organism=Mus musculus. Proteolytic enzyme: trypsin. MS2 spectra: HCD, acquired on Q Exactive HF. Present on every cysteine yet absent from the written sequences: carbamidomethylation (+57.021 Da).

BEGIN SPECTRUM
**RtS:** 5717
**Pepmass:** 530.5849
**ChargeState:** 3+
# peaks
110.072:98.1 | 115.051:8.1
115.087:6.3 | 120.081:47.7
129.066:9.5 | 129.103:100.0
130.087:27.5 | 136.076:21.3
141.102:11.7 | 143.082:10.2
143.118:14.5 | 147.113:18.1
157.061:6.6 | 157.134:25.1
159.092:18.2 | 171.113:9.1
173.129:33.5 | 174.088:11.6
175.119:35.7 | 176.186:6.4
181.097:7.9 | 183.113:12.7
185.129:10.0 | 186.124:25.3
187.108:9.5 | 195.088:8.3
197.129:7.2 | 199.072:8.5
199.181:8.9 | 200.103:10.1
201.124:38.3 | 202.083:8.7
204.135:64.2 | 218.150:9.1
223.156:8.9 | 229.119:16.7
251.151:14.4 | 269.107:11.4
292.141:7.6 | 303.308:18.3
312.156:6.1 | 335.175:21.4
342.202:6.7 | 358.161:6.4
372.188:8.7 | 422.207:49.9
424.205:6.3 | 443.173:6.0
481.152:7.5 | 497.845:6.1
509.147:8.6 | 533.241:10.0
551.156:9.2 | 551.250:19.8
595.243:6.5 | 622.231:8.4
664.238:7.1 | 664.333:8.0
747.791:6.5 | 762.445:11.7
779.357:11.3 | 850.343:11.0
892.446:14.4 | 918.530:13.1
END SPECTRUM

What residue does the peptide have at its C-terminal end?
Lysine (K).

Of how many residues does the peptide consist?
The peptide is 14 residues long.

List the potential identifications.
NSDMHLLDLESMGK - confident

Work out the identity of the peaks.
147.113 (y1); 204.135 (y2); 335.175 (y3); 422.207 (y4); 551.250 (y5); 664.333 (y6); 779.357 (y7); 892.446 (y8); 202.083 (b2); 129.103 (y1-18); 130.087 (y1-17); 186.124 (y2-18); 187.108 (y2-17); 533.241 (y5-18); 174.088 (a2); 342.202 (LLD internal); 358.161 (DLE internal); 110.072 (imm H)

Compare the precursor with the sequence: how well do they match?
Calculation gives m/z 530.5815, hence an error of +6.5 ppm.

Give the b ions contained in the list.
b2.

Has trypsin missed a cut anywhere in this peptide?
It has none.

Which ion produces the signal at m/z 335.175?
The ion y3 gives the peak at m/z 335.175; it corresponds to the last 3 residues (MGK), charge 1+.